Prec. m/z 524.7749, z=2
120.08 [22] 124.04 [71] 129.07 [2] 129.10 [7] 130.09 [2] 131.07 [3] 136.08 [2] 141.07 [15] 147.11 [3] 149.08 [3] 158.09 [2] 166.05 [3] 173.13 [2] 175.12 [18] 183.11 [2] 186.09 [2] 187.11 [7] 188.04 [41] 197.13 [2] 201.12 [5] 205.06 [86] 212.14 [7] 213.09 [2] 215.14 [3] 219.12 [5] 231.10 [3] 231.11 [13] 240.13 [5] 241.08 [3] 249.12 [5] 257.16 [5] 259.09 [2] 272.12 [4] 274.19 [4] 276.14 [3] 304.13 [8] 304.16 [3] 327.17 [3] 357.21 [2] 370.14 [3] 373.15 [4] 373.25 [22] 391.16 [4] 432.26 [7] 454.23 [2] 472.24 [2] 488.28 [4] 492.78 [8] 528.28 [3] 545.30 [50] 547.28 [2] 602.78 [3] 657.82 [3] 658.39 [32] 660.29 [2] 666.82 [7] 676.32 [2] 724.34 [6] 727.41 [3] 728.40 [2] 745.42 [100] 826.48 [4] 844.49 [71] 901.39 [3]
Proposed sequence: GM[Oxidation]VSIGDVVR, very high
Modified residues: oxidation on M2; Molecular formula: C43H77N13O15S; Precursor error: -2.9 ppm; Matched intensity: 65%; Cleavages seen: 8 of 9; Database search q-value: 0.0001; Neutral mass: 1047.535 Da; Residues whose order the peaks leave open: G1-M2
Peaks accounted for: 175.12 -> y_1 +R | 274.19 -> y_2 +V | 373.25 -> y_3 +V | 488.28 -> y_4 +D | 545.30 -> y_5 +G | 658.39 -> y_6 +I | 745.42 -> y_7 +S | 844.49 -> y_8 +V | 205.06 -> b_2 +GM[Oxidation] | 304.13 -> b_3 +V | 391.16 -> b_4 +S | 158.09 -> y_1-NH3 | 257.16 -> y_2-NH3 | 528.28 -> y_5-NH3 | 727.41 -> y_7-H2O | 826.48 -> y_8-H2O | 141.07 -> b_2-CH4SO | 240.13 -> b_3-CH4SO | 327.17 -> b_4-CH4SO | 373.15 -> b_4-H2O | 276.14 -> a_3 | 492.78 -> precursor-CH4SO²⁺ | 173.13 -> internal-SI-CO | 183.11 -> internal-SI-H2O | 187.11 -> internal-VS | 201.12 -> internal-SI | 272.12 -> internal-GDV | 357.21 -> internal-VSIG

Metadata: Origin (species): Marchantia polymorpha. Digest: trypsin. Data were collected with HCD fragmentation on Orbitrap Exploris 480.